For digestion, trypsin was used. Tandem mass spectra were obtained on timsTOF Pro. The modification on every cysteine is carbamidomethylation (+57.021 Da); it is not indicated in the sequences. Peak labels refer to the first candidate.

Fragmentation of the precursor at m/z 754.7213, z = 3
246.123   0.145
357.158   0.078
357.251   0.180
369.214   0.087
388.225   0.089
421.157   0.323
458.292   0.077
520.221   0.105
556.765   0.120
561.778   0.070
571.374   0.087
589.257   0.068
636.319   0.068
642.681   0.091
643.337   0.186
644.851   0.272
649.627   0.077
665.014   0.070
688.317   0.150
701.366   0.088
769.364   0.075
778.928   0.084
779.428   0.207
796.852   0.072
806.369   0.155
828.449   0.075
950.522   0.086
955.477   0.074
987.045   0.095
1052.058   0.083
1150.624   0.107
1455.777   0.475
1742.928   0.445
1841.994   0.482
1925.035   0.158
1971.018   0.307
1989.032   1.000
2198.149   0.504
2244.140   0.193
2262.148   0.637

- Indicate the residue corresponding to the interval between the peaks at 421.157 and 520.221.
  A residue mass of 99.068, that of valine (V), matches the observed gap of 99.064.

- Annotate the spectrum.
  246.123: a2
357.158: b3-CH4SO
357.251: y3
369.214: int(VTPA)
421.157: b3
458.292: y4
520.221: b4
556.765: b10^2
571.374: y5
589.257: b5-H2O
688.317: b6-H2O
778.928: y14^2
828.449: y15^2
950.522: y8
1150.624: y10
1455.777: y13
1742.928: y16
1841.994: y17
1925.035: y18-CH4SO
1971.018: y18-H2O
1989.032: y18
2262.148: precursor

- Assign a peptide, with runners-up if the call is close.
  CIM[+15.9949]VSVTPAHSLDYTLTPLK
Conf.: very strong